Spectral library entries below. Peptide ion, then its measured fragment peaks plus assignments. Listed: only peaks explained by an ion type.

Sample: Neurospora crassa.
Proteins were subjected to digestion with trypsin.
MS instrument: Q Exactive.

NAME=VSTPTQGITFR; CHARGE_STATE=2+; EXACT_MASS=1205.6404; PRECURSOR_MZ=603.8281
101.072 ... 13 imm Q
120.081 ... 100 imm F
143.118 ... 15 internal GI-28
158.093 ... 5 y1-17
159.113 ... 15 a2
169.098 ... 27 b2-18
171.113 ... 33 internal GI
175.119 ... 66 y1
181.098 ... 12 internal TP-18
187.108 ... 13 b2
197.130 ... 13 internal IT-18
199.108 ... 26 internal TP
215.140 ... 16 internal IT
249.124 ... 12 internal TF
270.146 ... 18 b3-18
309.156 ... 11 internal PTQ-18
322.187 ... 13 y2
327.166 ... 5 internal PTQ
384.189 ... 6 internal PTQG
402.723 ... 6 y7-18^2
423.237 ... 32 y3
460.257 ... 21 y8^2
501.771 ... 11 y9-18^2
536.318 ... 11 y4
593.341 ... 79 y5
704.374 ... 23 y6-17
721.398 ... 61 y6
822.448 ... 64 y7
919.502 ... 100 y8
1107.568 ... 6 y10
$$$$
Est. probability: 0.99

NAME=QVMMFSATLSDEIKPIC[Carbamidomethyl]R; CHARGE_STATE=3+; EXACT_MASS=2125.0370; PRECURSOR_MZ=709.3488
101.071 ... 16 a1
102.055 ... 10 imm E
104.053 ... 52 imm M
120.081 ... 100 imm F
175.119 ... 27 y1
183.113 ... 55 internal LS-18
187.144 ... 22 internal TL-28
200.140 ... 60 a2
201.123 ... 13 internal LS
210.124 ... 17 b2-18
215.139 ... 14 internal TL
226.155 ... 12 internal KP
228.135 ... 37 b2
235.092 ... 10 internal MM-28
242.113 ... 15 internal SAT-18
260.124 ... 9 internal SAT
263.089 ... 10 internal MM
332.109 ... 12 internal SDE
341.164 ... 10 b3-18
342.147 ... 38 b3-17
359.176 ... 12 b3
528.259 ... 9 y4-17
545.287 ... 93 y4
559.284 ... 10 y9^2
673.383 ... 37 y5
786.463 ... 21 y6
915.510 ... 21 y7
1030.539 ... 20 y8
1117.572 ... 36 y9
1230.663 ... 13 y10
$$$$
Est. probability: 0.99

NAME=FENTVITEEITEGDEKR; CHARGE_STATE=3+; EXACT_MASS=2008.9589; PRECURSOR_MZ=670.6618
102.056 ... 15 imm E
120.081 ... 100 imm F
175.119 ... 41 y1
249.124 ... 37 a2
277.118 ... 17 b2
297.158 ... 11 internal NTV-18
303.213 ... 12 y2
315.169 ... 9 internal NTV
360.143 ... 10 internal TEE
432.260 ... 14 y3
473.226 ... 6 internal ITEE
604.305 ... 22 y5
733.346 ... 13 y6
834.396 ... 34 y7
947.479 ... 13 y8
1076.525 ... 10 y9
1205.566 ... 9 y10
1306.616 ... 14 y11
1419.698 ... 7 y12
$$$$
Est. probability: 0.99

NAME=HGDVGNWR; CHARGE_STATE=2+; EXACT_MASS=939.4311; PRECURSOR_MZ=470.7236
110.072 ... 100 imm H
112.088 ... 5 imm R-17
158.093 ... 5 y1-17
159.092 ... 6 imm W
167.094 ... 6 a2
175.119 ... 29 y1
195.089 ... 14 b2
292.105 ... 5 b3-18
310.116 ... 6 b3
344.173 ... 5 y2-17
532.265 ... 5 y4
580.246 ... 3 b6
631.332 ... 29 y5
746.356 ... 8 y6
803.380 ... 24 y7
$$$$
Est. probability: 0.99